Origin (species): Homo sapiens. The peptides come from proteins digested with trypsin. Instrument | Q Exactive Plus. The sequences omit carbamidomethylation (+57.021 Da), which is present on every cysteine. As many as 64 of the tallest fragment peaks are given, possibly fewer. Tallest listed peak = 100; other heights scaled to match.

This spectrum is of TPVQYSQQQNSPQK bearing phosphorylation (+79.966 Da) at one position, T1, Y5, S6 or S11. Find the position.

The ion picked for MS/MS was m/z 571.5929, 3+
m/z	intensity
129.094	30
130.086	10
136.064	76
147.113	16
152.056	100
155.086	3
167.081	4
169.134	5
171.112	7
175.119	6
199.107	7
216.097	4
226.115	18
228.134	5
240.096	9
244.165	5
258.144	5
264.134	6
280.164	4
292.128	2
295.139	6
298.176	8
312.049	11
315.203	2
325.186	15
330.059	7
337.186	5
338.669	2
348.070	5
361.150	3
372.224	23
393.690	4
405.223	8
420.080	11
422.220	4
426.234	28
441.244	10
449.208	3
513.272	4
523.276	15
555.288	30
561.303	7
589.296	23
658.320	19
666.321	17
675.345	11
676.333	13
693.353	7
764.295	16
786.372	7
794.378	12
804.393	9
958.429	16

The modification is placed on S11, which gives TPVQYSQQQNS(ph)PQK. The ion evidence from b6 at 676.333 and b7 at 804.393 matches a modified S11 and not a modification on S6. Modification at S11 explains b5 at 589.296, b6 at 676.333 and b7 at 804.393; modification at Y5 does not. Ion(s) b4 at 426.234, b5 at 589.296 and b6 at 676.333: match for S11, no match for T1.

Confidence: 0.98
Marked peaks: y1-NH3 = 130.086; y1 = 147.113; a2 = 171.112; b2 = 199.107; y2-NH3 = 258.144; b3-H2O = 280.164; b3 = 298.176; int. PVQ = 325.186; y3 = 372.224; b4 = 426.234; y4-H3PO4 = 441.244; y5-H3PO4 = 555.288; a5 = 561.303; b5 = 589.296; b6-H2O = 658.320; b6 = 676.333; y6-NH3 = 764.295; b7-H2O = 786.372; b7 = 804.393